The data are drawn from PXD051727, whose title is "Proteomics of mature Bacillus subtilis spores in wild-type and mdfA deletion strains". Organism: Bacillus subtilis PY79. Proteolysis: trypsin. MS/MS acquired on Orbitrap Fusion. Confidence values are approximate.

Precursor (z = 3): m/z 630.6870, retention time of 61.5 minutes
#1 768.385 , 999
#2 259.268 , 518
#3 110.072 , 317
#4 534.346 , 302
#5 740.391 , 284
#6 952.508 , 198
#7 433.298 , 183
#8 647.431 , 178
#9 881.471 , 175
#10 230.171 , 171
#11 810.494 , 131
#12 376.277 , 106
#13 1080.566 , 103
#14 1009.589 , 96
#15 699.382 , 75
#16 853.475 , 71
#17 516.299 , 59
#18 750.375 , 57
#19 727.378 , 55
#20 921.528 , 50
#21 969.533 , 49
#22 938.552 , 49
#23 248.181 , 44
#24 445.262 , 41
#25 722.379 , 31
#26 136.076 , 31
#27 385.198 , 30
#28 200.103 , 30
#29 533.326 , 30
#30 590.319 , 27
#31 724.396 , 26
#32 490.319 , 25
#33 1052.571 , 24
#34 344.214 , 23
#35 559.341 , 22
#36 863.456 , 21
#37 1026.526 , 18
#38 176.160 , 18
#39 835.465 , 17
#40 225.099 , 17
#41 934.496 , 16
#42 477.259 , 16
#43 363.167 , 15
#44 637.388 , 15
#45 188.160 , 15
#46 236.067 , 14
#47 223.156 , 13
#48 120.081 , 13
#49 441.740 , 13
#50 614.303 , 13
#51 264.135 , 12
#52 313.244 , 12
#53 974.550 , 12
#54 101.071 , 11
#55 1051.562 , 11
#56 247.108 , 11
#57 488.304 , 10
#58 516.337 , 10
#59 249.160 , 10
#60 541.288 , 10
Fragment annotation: 376.277 (y1 +K[TMT6plex]); 433.298 (y2 +G); 534.346 (y3 +T); 647.431 (y4 +L); 810.494 (y5 +Y); 938.552 (y6 +Q); 1009.589 (y7 +A); 344.214 (b1 +[TMT6plex]-N); 445.262 (b2 +T); 516.299 (b3 +A); 768.385 (b5 +DH); 881.471 (b6 +I); 952.508 (b7 +A); 1080.566 (b8 +Q); 516.337 (y3-H2O); 921.528 (y6-NH3); 614.303 (b4-NH3); 750.375 (b5-H2O); 863.456 (b6-H2O); 934.496 (b7-H2O); 488.304 (a3); 740.391 (a5); 853.475 (a6); 1052.571 (a8); 200.103 (internal AQ); 363.167 (internal AQY); 101.071 (immonium Q); 110.072 (immonium H); 136.076 (immonium Y); 230.171 (tag ion)
Leading candidate: [TMT6plex]-NTADHIAQYLTGK[TMT6plex]
Confidence in the match: 0.99
Lower-ranked matches: none
Intensity explained: 76%
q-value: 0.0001
Stretches of unproven order: D4-H5